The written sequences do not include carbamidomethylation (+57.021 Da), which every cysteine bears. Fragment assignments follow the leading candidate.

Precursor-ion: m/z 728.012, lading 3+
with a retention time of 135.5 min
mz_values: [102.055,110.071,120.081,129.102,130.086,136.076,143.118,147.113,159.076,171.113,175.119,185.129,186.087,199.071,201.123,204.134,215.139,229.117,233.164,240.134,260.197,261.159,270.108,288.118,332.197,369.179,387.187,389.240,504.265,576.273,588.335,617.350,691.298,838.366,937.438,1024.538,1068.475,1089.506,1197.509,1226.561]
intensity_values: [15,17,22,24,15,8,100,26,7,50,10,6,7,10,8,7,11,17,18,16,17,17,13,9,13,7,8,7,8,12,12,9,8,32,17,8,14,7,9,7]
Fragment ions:
m/z 147.113: y1+
m/z 260.197: y2+
m/z 389.240: y3+
m/z 504.265: y4+
m/z 617.350: y5+
m/z 1089.506: y10+
m/z 1226.561: y11+
m/z 171.113: b2+
m/z 387.187: b4+
m/z 129.102: y1-H2O+
m/z 130.086: y1-NH3+
m/z 369.179: b4-H2O+
m/z 143.118: a2+
m/z 159.076: int SA
m/z 185.129: int AI
m/z 186.087: int AN
m/z 201.123: int VE-CO
m/z 229.117: int VE
m/z 270.108: int ESA-H2O
m/z 288.118: int ESA
m/z 102.055: imm. E
m/z 110.071: imm. H
Best hit: AVESAIANAEHNDGADIDELK
Conf.: fairly confident
Modified residues: none; Elemental formula: C90H144N26O37; Calculated monoisotopic mass: 2181.0186 Da; Protein's organism: Bordetella bronchiseptica; Stretches of unproven order: A1-V2, E3-S4, A5-E10, N12-D16

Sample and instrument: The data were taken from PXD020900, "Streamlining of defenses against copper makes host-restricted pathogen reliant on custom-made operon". The sample was sourced from Bordetella bronchiseptica. The sample: material: cells; medium: Stainer-Scholte medium. The digestion used trypsin. Measurements were performed with Q Exactive as the instrument.